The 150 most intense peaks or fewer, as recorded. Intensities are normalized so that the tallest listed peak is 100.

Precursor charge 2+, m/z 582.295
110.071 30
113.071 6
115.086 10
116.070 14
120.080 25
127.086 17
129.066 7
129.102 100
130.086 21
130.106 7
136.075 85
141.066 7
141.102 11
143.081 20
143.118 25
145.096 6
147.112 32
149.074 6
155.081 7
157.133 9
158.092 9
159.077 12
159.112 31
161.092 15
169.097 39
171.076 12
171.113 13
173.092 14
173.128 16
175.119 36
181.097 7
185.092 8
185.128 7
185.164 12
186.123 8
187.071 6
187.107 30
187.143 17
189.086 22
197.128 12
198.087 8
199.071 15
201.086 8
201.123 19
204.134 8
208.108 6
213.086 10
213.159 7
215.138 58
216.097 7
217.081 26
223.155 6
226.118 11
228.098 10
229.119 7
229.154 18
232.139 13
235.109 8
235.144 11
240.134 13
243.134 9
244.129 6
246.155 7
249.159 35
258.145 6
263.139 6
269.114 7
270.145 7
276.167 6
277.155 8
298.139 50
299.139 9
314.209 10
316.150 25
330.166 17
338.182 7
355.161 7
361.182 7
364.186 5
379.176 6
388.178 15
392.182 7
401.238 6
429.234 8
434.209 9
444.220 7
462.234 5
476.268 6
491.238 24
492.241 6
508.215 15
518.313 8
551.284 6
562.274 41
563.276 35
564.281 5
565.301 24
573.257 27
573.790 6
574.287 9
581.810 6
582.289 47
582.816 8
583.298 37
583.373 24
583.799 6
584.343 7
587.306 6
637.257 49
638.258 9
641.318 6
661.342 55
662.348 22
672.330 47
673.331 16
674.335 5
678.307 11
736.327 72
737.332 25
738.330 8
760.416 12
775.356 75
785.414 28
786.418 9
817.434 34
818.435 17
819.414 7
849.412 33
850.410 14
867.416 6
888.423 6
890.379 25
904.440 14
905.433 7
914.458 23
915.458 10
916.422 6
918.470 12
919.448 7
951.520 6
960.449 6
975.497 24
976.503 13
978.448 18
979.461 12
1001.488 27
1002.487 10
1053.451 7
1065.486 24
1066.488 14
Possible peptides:
1) STGTGVVAGGAMR | very strong
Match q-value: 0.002; Precursor neutral mass: 1162.575 Da; Stretches of unproven order: S1-T2, G10-M12
Ion assignments:
158.092 → y1-NH3
161.092 → a2
171.076 → b2-H2O
175.119 → y1
189.086 → b2
228.098 → b3-H2O
434.209 → y4
491.238 → y5
492.241 → y5+i
562.274 → y6
582.289 → p^2
661.342 → y7
662.348 → y7+i
760.416 → y8
817.434 → y9
818.435 → y9+i
918.470 → y10
975.497 → y11
976.503 → y11+i

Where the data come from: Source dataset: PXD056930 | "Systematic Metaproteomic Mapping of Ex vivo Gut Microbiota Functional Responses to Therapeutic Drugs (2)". The peptides result from digestion with trypsin. Instrument: Orbitrap Exploris 480 (fragmentation by HCD).